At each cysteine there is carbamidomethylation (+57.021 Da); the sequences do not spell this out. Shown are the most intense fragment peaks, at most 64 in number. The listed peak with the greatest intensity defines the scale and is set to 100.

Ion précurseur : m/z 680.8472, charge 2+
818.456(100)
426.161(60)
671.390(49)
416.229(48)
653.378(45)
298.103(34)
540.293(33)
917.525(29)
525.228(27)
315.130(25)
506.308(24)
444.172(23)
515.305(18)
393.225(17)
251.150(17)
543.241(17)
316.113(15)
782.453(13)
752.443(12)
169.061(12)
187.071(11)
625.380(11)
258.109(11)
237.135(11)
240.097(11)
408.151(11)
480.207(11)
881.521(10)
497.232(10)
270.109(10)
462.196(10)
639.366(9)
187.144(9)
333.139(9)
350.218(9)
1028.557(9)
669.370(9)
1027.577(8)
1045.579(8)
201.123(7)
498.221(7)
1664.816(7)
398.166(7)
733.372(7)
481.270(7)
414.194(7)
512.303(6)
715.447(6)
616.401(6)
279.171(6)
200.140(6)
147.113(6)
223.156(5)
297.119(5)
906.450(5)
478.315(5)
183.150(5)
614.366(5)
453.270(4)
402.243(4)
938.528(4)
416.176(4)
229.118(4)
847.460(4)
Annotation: 279.171: y2 +IF | 416.229: y3 +H | 614.366: y5 +VV | 671.390: y6 +G | 818.456: y7 +F | 917.525: y8 +V | 1045.579: y9 +Q | 187.071: b2 +EG | 316.113: b3 +E | 444.172: b4 +Q | 543.241: b5 +V | 1028.557: y9-NH3 | 169.061: b2-H2O | 298.103: b3-H2O | 426.161: b4-H2O | 525.228: b5-H2O | 416.176: a4 | 223.156: internal-HI-CO | 237.135: internal-VH | 240.097: internal-EQ-H2O | 251.150: internal-HI | 258.109: internal-EQ | 297.119: internal-GEQ-H2O | 315.130: internal-GEQ | 350.218: internal-VHI | 393.225: internal-GVVH
Rank 1: EGEQVFGVVHIF (confident, 99%)
Modified residues: none | Molecular formula: C64H93N15O18 | Bond coverage: 8 of 11 | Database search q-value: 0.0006 | Peptide ends: one end was not made by the enzyme | Order not shown by the fragments: E1-G2, I11-F12

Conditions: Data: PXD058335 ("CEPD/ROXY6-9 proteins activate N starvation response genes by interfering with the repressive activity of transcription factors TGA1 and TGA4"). The sample was prepared from Arabidopsis thaliana. Digestion was done with trypsin. The instrument used was Q Exactive HF. Where isotope peaks gave a fragment's charge, it was converted to its singly charged m/z.